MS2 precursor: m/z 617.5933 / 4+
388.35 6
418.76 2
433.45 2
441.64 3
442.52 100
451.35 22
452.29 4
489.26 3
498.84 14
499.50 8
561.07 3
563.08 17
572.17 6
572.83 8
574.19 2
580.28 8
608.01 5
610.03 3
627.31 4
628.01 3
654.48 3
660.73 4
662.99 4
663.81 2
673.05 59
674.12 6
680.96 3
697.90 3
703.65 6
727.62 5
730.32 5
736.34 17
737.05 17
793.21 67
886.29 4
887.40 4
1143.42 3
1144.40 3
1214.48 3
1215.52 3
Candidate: (+42.01)-GEMEQLRQEAEQLK(+304.21)K(+304.21)
How sure: firm, 99%
Could also be: none close
Mods: acetylation on the N-terminus, a TMTpro tag on K14 and a TMTpro tag on K15
Elemental formula: C93[13C]14H181N25[15N]4O34S
Precursor error: +1.8 ppm
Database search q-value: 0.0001
Order taken from the database: G1-E4, Q5-L6, Q8-E9
Assignments: 442.52 is y2++ | 451.35 is y1 | 452.29 is y1 13C | 489.26 is b4 | 498.84 is b8-H2O++ or y3++ | 563.08 is y4++ | 572.17 is b9++ | 608.01 is b10++ | 662.99 is y6++ | 730.32 is b6 | 736.34 is b12++ | 793.21 is b13++ | 886.29 is b7 | 1143.42 is b9 | 1144.40 is b9 13C | 1214.48 is b10 | 1215.52 is b10 13C

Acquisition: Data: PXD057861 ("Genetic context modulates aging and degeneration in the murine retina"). Organism(s): Mus musculus. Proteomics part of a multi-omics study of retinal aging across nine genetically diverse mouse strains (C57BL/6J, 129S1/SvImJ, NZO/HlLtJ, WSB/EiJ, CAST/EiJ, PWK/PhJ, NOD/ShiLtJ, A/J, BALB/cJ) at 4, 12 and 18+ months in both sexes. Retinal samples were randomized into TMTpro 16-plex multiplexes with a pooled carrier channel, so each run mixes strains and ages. The sample: material: retina; mixed conditions: nine mouse strains at 4, 12 and 18 months, both sexes, plus pooled carrier channel. Peptides were produced with trypsin as the protease. Spectra from Orbitrap Eclipse, fragmentation method CID. Fragments were measured at unit resolution, so match them within 0.5 m/z.